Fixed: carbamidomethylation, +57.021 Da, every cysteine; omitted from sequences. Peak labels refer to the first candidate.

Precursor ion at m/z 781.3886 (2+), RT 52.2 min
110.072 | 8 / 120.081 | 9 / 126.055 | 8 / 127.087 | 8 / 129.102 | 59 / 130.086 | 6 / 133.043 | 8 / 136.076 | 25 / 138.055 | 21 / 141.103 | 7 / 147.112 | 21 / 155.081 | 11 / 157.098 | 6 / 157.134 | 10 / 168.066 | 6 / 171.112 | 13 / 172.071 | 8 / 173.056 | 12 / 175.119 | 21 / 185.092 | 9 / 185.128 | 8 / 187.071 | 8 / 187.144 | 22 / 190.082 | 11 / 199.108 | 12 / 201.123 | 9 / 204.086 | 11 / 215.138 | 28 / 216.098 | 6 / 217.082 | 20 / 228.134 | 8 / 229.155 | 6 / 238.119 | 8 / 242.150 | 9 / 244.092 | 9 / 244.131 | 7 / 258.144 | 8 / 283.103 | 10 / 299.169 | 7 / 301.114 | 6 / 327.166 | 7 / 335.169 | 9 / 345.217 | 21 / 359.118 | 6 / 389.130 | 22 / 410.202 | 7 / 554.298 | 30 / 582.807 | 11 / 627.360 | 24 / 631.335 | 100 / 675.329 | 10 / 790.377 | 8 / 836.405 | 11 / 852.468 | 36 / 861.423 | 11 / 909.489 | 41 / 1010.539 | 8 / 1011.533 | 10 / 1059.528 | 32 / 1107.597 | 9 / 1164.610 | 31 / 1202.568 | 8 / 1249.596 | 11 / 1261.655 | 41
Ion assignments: {"y1": 175.119, "y6": 627.360, "y8": 852.468, "y9": 909.489, "y10": 1010.539, "y11": 1107.597, "y11^2+": 554.298, "y12": 1164.610, "y12^2+": 582.807, "y13": 1261.655, "y13^2+": 631.335, "b2": 173.056, "b3": 301.114, "b3-H2O": 283.103, "int QGL": 299.169, "int PGPTG": 410.202}
Possible identities:
  DGQPGPTGPQGPQGLR, probability 99%
Molecular formula: C65H104N22O23
Monoisotopic mass: 1560.7645 Da
Precursor error: -1.2 ppm
Matched intensity: 40%
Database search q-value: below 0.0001
Protein: Collectin-12 (colec12, A5PMY6)
Location: 530-545
Protein's organism: Danio rerio
Neutral mass: 1560.763 Da
Residues the ladder does not order: D1-G2, P9-Q10, G11-L15

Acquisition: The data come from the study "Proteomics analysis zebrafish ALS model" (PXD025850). Sample organism: Danio rerio. Recorded for this sample: material: whole larvae; time: 6 days post fertilization. The proteins underwent trypsin digestion. Mass spectrometer used: Q Exactive.